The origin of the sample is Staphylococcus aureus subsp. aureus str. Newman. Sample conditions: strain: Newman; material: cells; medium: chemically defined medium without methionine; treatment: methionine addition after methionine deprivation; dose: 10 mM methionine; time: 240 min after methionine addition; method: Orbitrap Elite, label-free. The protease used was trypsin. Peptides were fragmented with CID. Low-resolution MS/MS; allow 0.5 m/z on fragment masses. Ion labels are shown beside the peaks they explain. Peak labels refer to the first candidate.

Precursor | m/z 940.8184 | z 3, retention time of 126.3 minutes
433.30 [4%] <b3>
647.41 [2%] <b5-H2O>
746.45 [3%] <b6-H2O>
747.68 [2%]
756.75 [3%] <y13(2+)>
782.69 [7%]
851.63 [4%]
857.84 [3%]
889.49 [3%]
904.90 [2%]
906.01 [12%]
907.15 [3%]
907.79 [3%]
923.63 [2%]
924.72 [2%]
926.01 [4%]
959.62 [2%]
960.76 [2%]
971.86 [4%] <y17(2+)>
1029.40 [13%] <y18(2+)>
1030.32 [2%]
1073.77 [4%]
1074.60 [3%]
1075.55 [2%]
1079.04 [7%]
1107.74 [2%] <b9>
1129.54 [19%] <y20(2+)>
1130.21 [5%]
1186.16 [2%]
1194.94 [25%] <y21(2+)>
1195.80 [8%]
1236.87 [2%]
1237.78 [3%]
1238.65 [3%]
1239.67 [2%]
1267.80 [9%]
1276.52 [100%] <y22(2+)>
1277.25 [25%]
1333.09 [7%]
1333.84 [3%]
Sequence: (+57.02)-VLYMTVDEVSDEKVHNIITTLSEK
Certainty: 0.80